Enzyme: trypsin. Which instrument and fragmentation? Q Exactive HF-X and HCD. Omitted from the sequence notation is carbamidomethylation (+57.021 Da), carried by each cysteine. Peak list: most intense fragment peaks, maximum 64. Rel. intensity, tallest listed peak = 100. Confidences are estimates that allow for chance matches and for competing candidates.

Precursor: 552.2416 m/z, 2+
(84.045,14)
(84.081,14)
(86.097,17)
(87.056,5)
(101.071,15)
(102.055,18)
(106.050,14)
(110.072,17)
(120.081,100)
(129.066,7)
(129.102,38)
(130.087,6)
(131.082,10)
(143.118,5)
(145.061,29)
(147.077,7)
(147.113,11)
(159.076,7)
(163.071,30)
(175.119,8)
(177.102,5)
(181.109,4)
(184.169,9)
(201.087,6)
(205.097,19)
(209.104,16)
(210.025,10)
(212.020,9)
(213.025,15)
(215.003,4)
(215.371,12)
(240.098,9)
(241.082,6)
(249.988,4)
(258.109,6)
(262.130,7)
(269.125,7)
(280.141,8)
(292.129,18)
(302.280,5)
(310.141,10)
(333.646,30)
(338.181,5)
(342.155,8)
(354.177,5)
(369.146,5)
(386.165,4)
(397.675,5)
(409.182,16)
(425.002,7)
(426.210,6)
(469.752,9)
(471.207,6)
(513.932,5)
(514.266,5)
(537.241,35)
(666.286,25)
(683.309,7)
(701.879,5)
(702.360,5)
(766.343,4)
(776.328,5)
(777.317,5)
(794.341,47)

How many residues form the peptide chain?
10 residues in total.

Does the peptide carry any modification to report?
No reportable modification.

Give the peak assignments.
y1 +S at 106.05; y2 +G at 163.07; y3 +F at 310.14; b2 +HA at 209.10; b3 +A at 280.14; b4 +E at 409.18; b5 +Q at 537.24; b5^2 at 269.13; b6 +E at 666.29; b6^2 at 333.65; b7 +Q at 794.34; b7^2 at 397.68; b8^2 +F at 471.21; y2-18 at 145.06; y3-18 at 292.13; b3-18 at 262.13; b7-18 at 776.33; b7-17 at 777.32; a2 at 181.11; a7 at 766.34; int(FG-28) at 177.10; int(AE) at 201.09; int(FG) at 205.10; int(EQ-18) at 240.10; int(EQ) at 258.11; int(QEQ) at 386.17; Imm-E-18 at 84.05; Imm-Q at 101.07; Imm-E at 102.06; Imm-H at 110.07; Imm-F at 120.08

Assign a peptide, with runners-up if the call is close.
1. HAAEQEQFGS, firm

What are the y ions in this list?
y1, y2 and y3.

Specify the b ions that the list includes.
b2, b3, b4, b5, b6, b7 and b8.

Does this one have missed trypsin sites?
The peptide contains none.